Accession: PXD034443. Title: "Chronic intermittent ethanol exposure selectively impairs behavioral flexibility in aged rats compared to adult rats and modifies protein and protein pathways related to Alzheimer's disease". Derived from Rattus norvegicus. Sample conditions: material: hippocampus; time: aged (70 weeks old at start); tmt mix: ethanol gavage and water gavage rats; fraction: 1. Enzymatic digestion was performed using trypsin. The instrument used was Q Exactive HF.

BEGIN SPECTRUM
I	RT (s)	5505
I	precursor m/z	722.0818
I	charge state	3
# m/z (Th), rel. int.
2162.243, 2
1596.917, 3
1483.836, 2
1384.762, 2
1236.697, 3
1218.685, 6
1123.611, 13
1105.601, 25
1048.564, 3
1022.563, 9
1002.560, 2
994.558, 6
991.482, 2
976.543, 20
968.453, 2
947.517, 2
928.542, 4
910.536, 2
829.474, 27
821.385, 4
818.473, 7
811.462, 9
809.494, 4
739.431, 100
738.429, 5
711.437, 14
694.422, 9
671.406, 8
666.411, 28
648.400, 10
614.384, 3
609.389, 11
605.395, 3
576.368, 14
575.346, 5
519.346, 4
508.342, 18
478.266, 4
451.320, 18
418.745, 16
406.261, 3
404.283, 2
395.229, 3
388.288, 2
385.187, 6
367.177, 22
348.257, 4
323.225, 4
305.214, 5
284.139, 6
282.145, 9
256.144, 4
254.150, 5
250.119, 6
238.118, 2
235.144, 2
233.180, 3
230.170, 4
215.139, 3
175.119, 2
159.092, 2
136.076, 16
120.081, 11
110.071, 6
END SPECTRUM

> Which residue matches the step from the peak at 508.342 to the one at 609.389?
Spacing 101.047 -> threonine (T), residue mass 101.048.

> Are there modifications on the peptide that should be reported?
Yes, a TMTpro tag on the N-terminus and a TMTpro tag on K14.

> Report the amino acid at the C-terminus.
Lysine, i.e. K.

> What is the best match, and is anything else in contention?
[TMTpro]-TIGYPWTLVYGTGK[TMTpro] (confidence 0.99)

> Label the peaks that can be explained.
136.076 = Imm-Y; 159.092 = Imm-W; 215.139 = internal-TL; 256.144 = internal-PW-CO; 284.139 = internal-PW; 305.214 = tag ion; 367.177 = internal-PWT-H2O; 385.187 = internal-PWT; 406.261 = b1; 451.320 = y1; 508.342 = y2; 519.346 = b2; 576.368 = b3; 609.389 = y3; 648.400 = y4-H2O; 666.411 = y4; 711.437 = a4; 739.431 = b4; 811.462 = y5-H2O; 818.473 = b5-H2O; 829.474 = y5; 910.536 = y6-H2O; 928.542 = y6; 1022.563 = b6; 1105.601 = b7-H2O; 1123.611 = b7; 1218.685 = b8-H2O; 1236.697 = b8

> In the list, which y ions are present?
y1, y2, y3, y4, y5 and y6.

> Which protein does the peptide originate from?
Oxidation resistance protein 1 (Oxr1, Q4V8B0), residues 696 to 709.